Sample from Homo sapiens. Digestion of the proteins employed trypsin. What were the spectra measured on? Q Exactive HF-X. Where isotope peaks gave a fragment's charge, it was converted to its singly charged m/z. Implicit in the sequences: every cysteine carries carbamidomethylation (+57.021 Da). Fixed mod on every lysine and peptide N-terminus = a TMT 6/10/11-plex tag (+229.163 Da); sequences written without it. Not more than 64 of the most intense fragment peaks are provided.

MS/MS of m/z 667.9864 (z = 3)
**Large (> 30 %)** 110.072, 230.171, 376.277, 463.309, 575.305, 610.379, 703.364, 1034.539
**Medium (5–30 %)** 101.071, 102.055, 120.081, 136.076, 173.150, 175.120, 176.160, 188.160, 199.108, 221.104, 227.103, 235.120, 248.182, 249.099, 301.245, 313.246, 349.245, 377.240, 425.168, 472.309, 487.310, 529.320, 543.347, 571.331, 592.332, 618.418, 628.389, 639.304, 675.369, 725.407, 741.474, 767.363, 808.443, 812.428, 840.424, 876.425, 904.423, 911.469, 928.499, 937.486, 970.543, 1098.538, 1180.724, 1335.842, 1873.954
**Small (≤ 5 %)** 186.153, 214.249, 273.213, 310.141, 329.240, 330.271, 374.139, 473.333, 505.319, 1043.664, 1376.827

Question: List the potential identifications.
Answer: FM(ox)DQHPEM(ox)DFSK
Match probability: 99%
Other candidates: n/a

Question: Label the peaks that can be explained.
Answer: 376.277 is y1, 463.309 is y2, 610.379 is y3, 725.407 is y4, 1098.538 is y7, 377.240 is b1, 639.304 is b3, 767.363 is b4, 904.423 is b5, 808.443 is y5-CH4SO, 937.486 is y6-CH4SO, 1034.539 is y7-CH4SO, 575.305 is b3-CH4SO, 703.364 is b4-CH4SO, 840.424 is b5-CH4SO, 349.245 is a1, 876.425 is a5, 374.139 is internal-PEM(ox), 101.071 is imm. Q, 102.055 is imm. E, 110.072 is imm. H, 120.081 is imm. F, 230.171 is tag ion

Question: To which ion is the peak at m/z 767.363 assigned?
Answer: The identity of the m/z 767.363 peak is b4: the first 4 residues (FMDQ), charge 1+.

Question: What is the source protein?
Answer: Nuclear migration protein nudC (NUDC, Q9Y266), residues 316 to 327.

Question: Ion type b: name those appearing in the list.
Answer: b1, b3, b4 and b5.

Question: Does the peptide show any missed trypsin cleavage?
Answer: No missed sites.